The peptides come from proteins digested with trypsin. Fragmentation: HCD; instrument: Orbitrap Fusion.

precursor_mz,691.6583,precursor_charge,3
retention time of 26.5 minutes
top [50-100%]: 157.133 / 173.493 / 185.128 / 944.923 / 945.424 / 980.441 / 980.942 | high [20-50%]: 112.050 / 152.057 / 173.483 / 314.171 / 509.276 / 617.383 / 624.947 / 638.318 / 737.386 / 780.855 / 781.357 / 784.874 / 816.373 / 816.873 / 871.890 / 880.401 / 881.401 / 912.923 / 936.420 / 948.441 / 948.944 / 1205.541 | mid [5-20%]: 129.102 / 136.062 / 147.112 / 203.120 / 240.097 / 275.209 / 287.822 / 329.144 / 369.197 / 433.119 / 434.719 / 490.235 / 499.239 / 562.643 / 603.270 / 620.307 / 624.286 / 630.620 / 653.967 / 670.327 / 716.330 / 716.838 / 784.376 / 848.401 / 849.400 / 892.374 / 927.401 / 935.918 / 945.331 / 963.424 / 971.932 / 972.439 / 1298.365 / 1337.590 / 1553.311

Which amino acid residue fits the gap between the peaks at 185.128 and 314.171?
With a residue mass of 129.043, glutamate (E) matches the gap of 129.043.

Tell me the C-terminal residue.
K, lysine.

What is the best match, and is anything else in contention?
1. LAEQAERYDEMVESM[+15.9949]KK - confident

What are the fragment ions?
129.102 [y1-H2O]; 147.112 [y1]; 157.133 [a2]; 185.128 [b2]; 275.209 [y2]; 314.171 [b3]; 329.144 [int. AEQ]; 369.197 [y6^2]; 434.719 [y7^2]; 490.235 [y8-H2O^2]; 499.239 [y8^2]; 509.276 [y4]; 603.270 [b10^2]; 620.307 [y5-H2O]; 638.318 [y5]; 653.967 [y16^3]; 670.327 [precursor-CH4SO^3]; 716.330 [y11^2]; 716.838 [y11^2 13C]; 737.386 [y6]; 780.855 [y12^2]; 781.357 [y12^2 13C]; 784.376 [y13-CH4SO^2]; 784.874 [y13-CH4SO^2 13C]; 816.373 [y13^2]; 816.873 [y13^2 13C]; 848.401 [y14-CH4SO^2]; 871.890 [y14-NH3^2]; 880.401 [y14^2]; 912.923 [y15-CH4SO^2]; 935.918 [y15-H2O^2]; 936.420 [y15-H2O^2 13C]; 944.923 [y15^2]; 945.424 [y15^2 13C]; 948.441 [y16-CH4SO^2]; 948.944 [y16-CH4SO^2 13C]; 971.932 [y16-NH3^2]; 972.439 [y16-NH3^2 13C]; 980.441 [y16^2]; 980.942 [y16^2 13C]; 1205.541 [b10]